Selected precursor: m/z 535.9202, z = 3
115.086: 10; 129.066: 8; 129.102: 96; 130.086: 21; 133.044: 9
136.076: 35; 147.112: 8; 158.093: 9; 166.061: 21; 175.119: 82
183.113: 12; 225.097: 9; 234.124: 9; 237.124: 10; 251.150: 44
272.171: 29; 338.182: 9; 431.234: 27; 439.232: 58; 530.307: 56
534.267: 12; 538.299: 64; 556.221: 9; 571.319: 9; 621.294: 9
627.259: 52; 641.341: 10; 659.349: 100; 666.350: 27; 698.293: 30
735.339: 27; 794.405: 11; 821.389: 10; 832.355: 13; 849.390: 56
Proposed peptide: IHSDCAANQQVTYR (prob. 99%)
Modifications: none | Calculated monoisotopic mass: 1604.7365 Da | Precursor mass error: +1.4 ppm | Protein: Desmoglein-1 (DSG1, Q02413) | Organism: Homo sapiens | Order not shown by the fragments: I1-H2, D4-C5, T12-Y13
What each peak is: 136.076 [imm. Y], 158.093 [y1-NH3], 175.119 [y1], 225.097 [int. HS], 251.150 [b2], 338.182 [b3], 439.232 [y3], 538.299 [y4], 556.221 [b5], 627.259 [b6], 666.350 [y5], 698.293 [b7], 794.405 [y6]

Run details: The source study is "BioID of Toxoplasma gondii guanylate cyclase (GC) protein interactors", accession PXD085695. The sample was sourced from Toxoplasma gondii RH. Sample details: strain: RH; material: tachyzoites (purified from human foreskin fibroblasts); treatment: biotin 160 µM; time: 18 h; medium: D10 medium on human foreskin fibroblasts; extract: streptavidin pull-down of biotinylated proteins, on-bead trypsin digest. Digestion: trypsin. Run on Q Exactive.